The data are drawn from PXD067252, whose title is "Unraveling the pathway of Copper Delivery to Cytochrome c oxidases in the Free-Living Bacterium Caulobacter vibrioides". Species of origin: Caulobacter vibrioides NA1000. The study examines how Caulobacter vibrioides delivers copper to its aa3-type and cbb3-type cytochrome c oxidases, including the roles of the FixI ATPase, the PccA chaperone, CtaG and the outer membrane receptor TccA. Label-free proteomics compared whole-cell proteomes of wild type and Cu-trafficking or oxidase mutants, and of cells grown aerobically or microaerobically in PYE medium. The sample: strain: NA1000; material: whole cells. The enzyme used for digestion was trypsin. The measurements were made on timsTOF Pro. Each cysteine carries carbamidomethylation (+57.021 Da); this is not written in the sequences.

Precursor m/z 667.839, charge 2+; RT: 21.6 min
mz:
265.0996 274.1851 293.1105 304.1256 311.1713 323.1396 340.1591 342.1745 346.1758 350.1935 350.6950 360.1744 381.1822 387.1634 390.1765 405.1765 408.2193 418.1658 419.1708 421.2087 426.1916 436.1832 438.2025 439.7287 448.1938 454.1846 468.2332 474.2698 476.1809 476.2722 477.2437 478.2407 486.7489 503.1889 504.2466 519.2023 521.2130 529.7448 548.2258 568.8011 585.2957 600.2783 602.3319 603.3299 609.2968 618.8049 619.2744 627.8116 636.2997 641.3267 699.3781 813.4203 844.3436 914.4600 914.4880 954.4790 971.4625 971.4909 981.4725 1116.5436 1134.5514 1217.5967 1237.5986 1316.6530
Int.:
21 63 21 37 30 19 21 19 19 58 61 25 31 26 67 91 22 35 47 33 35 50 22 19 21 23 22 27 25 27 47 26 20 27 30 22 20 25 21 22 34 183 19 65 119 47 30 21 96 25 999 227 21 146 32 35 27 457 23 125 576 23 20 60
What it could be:
1. VTYGTNPQAEVR, probability 0.99
Calculated monoisotopic mass: 1333.6626 Da; Bond coverage: 8 of 11; Protein: UDP-N-acetylmuramate--L-alanine ligase (murC, B8H086); Position in protein: 241-252; Taxon: Caulobacter vibrioides; Stretches of unproven order: V1-T2, A9-E10, V11-R12
Peak identities: 274.1851 y2 | 340.1591 NPQ internal | 346.1758 b3-18 | 350.1935 y6^2 | 421.2087 b4 | 436.1832 YGTN internal | 474.2698 y4 | 477.2437 y9-18^2 | 504.2466 b5-18 | 585.2957 y5-17 | 602.3319 y5 | 609.2968 y11-18^2 | 619.2744 b6-17 | 636.2997 b6 | 699.3781 y6 | 813.4203 y7 | 914.4600 y8 | 971.4909 y9 | 1116.5436 y10-18 | 1134.5514 y10 | 1217.5967 y11-18